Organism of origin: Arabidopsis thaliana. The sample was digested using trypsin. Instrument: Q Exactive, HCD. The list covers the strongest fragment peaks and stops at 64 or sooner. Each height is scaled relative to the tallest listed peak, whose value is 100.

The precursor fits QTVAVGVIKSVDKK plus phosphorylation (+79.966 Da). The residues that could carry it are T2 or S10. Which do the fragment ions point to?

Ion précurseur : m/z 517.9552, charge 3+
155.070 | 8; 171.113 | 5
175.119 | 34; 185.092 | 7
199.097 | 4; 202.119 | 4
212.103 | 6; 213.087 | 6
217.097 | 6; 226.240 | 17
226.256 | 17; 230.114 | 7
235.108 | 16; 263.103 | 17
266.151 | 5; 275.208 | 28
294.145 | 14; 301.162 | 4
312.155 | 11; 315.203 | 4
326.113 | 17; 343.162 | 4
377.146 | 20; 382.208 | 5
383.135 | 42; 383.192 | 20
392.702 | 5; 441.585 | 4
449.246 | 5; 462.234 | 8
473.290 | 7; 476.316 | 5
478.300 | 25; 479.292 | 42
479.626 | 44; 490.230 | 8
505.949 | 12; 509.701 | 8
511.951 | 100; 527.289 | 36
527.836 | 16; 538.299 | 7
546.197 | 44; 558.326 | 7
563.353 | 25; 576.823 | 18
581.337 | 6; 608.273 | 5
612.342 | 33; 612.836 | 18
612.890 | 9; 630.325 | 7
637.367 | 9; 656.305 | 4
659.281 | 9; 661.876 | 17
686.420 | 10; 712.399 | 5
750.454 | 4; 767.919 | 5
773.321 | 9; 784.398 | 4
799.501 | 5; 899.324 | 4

The modification lies on S10, hence QTVAVGVIKS(+79.97)VDKK. The modification must be on S10, not on T2, to fit y9++ at 527.289, y10++ at 576.823 and y11++ at 612.342.

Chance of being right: 0.99
Fragment matches:
p-H2O+++: 511.951
y9++: 527.289
y11++: 612.342
y2+: 275.208
y9-H3PO4++: 478.300
y11-H3PO4++: 563.353
b4-NH3+: 383.192
y10++: 576.823
y12++: 661.876
y10-H3PO4++: 527.836
b3-NH3+: 312.155
y6-H3PO4+: 686.420
b7-H2O+: 637.367
y12-H3PO4++: 612.890
y5-H3PO4+: 558.326
b12-H2O++: 630.325
b2+: 230.114
b6-H2O+: 538.299
b2-H2O+: 212.103
b2-NH3+: 213.087
int VA: 171.113
y7++: 449.246
y13++: 712.399
y6++: 392.702
b4-H2O+: 382.208
y7-H3PO4+: 799.501
y6+: 784.398
a2+: 202.119
b8-H2O+: 750.454
y5+: 656.305
y12+++: 441.585